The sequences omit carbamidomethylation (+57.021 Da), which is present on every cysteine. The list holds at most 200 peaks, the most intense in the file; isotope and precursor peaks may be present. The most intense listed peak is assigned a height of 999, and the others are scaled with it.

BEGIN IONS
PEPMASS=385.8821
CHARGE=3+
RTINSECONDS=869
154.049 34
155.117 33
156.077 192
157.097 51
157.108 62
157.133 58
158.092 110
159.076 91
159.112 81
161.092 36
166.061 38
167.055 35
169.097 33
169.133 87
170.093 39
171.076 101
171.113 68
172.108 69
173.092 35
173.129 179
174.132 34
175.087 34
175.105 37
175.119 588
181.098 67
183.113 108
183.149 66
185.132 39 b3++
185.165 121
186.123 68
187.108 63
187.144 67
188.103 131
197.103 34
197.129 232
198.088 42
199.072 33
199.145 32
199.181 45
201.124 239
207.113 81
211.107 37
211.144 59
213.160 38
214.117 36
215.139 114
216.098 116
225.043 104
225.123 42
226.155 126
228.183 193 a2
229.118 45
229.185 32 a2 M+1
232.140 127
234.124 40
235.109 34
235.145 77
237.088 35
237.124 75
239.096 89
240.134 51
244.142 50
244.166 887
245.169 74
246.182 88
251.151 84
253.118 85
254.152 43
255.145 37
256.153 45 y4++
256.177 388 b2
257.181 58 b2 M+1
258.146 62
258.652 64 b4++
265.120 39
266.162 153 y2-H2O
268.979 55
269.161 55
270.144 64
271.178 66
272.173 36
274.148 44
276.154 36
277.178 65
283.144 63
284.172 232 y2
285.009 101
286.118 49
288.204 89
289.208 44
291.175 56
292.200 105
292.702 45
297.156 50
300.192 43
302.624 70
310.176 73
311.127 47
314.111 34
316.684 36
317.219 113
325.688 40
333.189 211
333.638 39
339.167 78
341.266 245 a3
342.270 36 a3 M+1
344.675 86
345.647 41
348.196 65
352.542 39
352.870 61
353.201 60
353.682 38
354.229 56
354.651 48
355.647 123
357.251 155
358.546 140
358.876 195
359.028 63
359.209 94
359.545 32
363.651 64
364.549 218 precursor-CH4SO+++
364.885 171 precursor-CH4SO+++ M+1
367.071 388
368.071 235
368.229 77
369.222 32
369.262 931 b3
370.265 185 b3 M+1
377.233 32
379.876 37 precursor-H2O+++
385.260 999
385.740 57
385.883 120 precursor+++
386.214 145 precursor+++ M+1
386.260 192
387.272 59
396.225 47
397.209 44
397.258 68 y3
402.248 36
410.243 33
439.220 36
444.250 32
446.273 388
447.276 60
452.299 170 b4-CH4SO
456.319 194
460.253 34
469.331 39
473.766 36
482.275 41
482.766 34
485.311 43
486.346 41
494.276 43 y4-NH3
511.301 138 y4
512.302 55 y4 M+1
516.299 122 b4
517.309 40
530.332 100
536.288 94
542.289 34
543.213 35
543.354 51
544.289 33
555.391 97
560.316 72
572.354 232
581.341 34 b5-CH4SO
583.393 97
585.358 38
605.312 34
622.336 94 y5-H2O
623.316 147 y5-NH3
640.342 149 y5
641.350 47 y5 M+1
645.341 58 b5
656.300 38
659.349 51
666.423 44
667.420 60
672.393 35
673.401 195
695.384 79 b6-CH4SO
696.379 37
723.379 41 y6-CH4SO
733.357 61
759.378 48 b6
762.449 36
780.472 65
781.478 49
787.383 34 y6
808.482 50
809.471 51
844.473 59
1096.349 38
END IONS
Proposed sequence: RVLM[Oxidation]ENIHK
Est. probability: 0.99
Formula: C49H86N16O14S
Matched intensity: 24%
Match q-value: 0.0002

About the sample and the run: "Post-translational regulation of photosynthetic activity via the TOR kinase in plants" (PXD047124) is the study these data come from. Sample source (organism): Nicotiana benthamiana. Sample conditions: material: leaf; treatment: biotin labelling; time: 2 h; extract: streptavidin enrichment of biotinylated proteins. Peptides were generated by digestion with trypsin. Acquisition details: instrument Q Exactive, fragmentation HCD.